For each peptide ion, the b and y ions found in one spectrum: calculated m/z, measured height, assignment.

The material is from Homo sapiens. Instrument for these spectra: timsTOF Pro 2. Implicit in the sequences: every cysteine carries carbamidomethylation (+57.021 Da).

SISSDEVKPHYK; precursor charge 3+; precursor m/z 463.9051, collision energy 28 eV
pic 310.176 / 36 y2
pic 447.235 / 74 y3
pic 450.751 / 47 y7^2
pic 490.214 / 29 b5
pic 508.264 / 63 y8^2
pic 544.288 / 50 y4
pic 551.780 / 47 y9^2
pic 595.296 / 100 y10^2
pic 672.383 / 26 y5
pic 771.451 / 26 y6
pic 900.494 / 38 y7
pic 1015.521 / 26 y8
pic 1102.553 / 34 y9

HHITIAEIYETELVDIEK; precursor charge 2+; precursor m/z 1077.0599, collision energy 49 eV
pic 389.239 / 32 y3
pic 489.257 / 43 b4
pic 504.266 / 55 y4
pic 602.341 / 59 b5
pic 673.378 / 59 b6
pic 915.505 / 45 b8
pic 946.509 / 54 y8
pic 1075.552 / 38 y9
pic 1078.568 / 100 b9
pic 1238.615 / 55 y10
pic 1437.701 / 30 b12
pic 1551.779 / 52 y13

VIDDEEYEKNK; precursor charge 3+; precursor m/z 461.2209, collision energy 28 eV
pic 389.251 / 17 y3
pic 470.225 / 35 y7^2
pic 518.293 / 23 y4
pic 527.738 / 41 y8^2
pic 585.251 / 100 y9^2
pic 641.794 / 32 y10^2
pic 681.357 / 37 y5
pic 810.399 / 28 y6
pic 939.442 / 10 y7
pic 1054.469 / 23 y8
pic 1169.496 / 16 y9

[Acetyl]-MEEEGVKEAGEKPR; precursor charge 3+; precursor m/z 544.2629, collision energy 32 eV
pic 272.172 / 51 y2
pic 303.101 / 26 b2
pic 329.188 / 69 y6^2
pic 400.267 / 63 y3
pic 432.144 / 39 b3
pic 457.756 / 100 y8^2
pic 529.309 / 58 y4
pic 535.801 / 64 y10^2
pic 586.331 / 28 y5
pic 600.323 / 41 y11^2
pic 657.368 / 55 y6
pic 664.844 / 68 y12^2
pic 729.365 / 46 y13^2
pic 786.410 / 37 y7
pic 845.371 / 19 b7
pic 914.505 / 40 y8
pic 974.414 / 39 b8
pic 1013.574 / 34 y9
pic 1070.595 / 37 y10

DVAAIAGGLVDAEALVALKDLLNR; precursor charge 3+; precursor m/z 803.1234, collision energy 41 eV
pic 357.177 / 53 b4
pic 655.341 / 55 b8
pic 820.473 / 9 y15^2
pic 877.015 / 100 y16^2
pic 934.036 / 86 y18^2
pic 969.555 / 57 y19^2
pic 1026.097 / 71 y20^2
pic 1041.641 / 48 y9
pic 1061.615 / 95 y21^2
pic 1154.726 / 58 y10
pic 1225.763 / 53 y11
pic 1354.805 / 11 y12